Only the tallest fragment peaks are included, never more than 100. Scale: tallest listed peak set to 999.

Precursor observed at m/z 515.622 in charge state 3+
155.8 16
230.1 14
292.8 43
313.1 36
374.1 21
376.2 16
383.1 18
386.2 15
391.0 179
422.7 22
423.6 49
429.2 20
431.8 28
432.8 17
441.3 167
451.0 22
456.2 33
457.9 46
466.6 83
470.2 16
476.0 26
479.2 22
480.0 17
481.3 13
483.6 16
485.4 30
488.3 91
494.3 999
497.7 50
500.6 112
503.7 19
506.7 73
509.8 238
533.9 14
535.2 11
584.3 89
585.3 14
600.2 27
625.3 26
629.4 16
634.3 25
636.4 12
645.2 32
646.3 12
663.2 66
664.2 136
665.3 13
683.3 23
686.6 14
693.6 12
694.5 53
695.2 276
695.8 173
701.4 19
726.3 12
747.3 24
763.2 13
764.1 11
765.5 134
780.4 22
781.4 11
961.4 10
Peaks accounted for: 584.3 (y3); 292.8 (y3 2+); 683.3 (y4); 780.4 (y5); 391.0 (y5 2+); 441.3 (y6 2+); 664.2 (b4); 765.5 (b5); 431.8 (b6 2+); 695.2 (b9 2+); 747.3 (b5-H2O); 374.1 (b5-H2O 2+); 422.7 (b6-H2O 2+); 509.8 (parent-H2O 3+); 585.3 (y3 M+1); 781.4 (y5 M+1)
Assignment: [TMT6plex]-M[Oxidation]TGETPVAK[TMT6plex]H (0.99)
Modifications: a TMT 6/10/11-plex tag on the N-terminus, oxidation on M1 and a TMT 6/10/11-plex tag on K9
Formula: C61[13C]8H115N15[15N]2O20S
Share of listed intensity explained: 37%
Protein match: Citrate/oxoglutarate carrier protein (YHM2, Q04013)
Taxon: Saccharomyces cerevisiae
Precursor neutral mass: 1543.844 Da
Stretches of unproven order: M1-E4, A8-K9

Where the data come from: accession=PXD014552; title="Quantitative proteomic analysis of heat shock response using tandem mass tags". The sample derives from Saccharomyces cerevisiae. Sample details: run type: fraction series; method: TMT 2-plex, multinotch SPS-MS3, Orbitrap Fusion; fraction: fraction 15. Fragment tolerance: 0.5 m/z.